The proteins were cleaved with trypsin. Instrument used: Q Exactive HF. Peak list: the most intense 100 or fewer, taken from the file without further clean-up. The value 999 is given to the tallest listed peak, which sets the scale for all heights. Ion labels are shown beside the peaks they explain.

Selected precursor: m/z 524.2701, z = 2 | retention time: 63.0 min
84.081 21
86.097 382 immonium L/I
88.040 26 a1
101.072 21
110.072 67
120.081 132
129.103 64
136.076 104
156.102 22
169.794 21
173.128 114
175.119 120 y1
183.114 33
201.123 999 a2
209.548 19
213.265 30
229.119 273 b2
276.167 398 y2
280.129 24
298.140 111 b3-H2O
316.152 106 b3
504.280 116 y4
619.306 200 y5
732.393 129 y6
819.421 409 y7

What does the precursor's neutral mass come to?
1046.526 Da, i.e. (m/z − 1.00728) × 2.

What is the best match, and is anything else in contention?
DLSLDLDTR
Est. probability: 99%

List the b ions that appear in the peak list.
b2 and b3.

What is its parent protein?
Putative sensory transduction protein (MLI01_28880, A0A4Y4BDM7, Microbacterium maritypicum), residues 172 to 180; the same sequence is also encoded elsewhere (other genes: 2).

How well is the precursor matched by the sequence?
m/z calculated: 524.2695. Resulting error: +1.2 ppm.